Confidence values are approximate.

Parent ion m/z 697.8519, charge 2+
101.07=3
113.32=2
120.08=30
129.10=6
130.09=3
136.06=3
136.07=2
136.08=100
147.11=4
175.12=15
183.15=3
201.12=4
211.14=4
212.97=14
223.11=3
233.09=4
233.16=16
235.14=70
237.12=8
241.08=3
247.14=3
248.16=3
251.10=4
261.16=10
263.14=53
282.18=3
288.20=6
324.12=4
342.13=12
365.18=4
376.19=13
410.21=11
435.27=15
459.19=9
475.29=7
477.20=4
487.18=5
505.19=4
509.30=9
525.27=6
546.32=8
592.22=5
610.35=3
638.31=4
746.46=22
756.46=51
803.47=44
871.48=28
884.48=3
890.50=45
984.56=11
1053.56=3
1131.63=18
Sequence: (pyro)-QETYSGPTLFLR (0.99)
Mods: cyclisation to pyroglutamate on the N-terminus | Molecular formula: C64H95N15O20 | Intensity explained: 48% | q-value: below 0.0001 | Source protein: sn-1-specific diacylglycerol lipase ABHD11 (ABHD11, Q3SZ73) | Location: 241-252 | Order not fixed by the main ion series: Q1-E2, P7-L9
Peak labels: {"immonium Q": 101.07, "immonium F": 120.08, "immonium Y": 136.08, "y1": 175.12, "internal YS-CO": 223.11, "internal YS-H2O": 233.09, "internal LF-CO": 233.16, "b2": 241.08, "internal YS": 251.10, "internal LF": 261.16, "y2": 288.20, "b3-H2O": 324.12, "b3": 342.13, "y3": 435.27, "b4-H2O": 487.18, "b4": 505.19, "b5": 592.22, "y6": 746.46, "y7": 803.47, "y8": 890.50, "y9": 1053.56}
Apparently also in the isolation window: YVFLDPLAGAVTK, 2+, precursor 697.39. Ions: y1 147.11, y2 248.16, b2 263.14, b3 410.21, y5 475.29, y6 546.32, y8 756.46, y9 871.48, y10 984.56, y11 1131.63

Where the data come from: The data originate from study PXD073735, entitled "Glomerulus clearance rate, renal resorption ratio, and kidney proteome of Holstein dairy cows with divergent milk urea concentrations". The biological material was derived from Bos taurus. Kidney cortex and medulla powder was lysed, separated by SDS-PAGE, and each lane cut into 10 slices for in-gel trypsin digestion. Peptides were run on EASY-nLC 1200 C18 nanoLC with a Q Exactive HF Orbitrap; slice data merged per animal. The sample: strain: German Holstein; material: kidney cortex and medulla; medium: total mixed ration, 15% crude protein. The proteins were cleaved with trypsin. The instrument in this experiment was Q Exactive HF.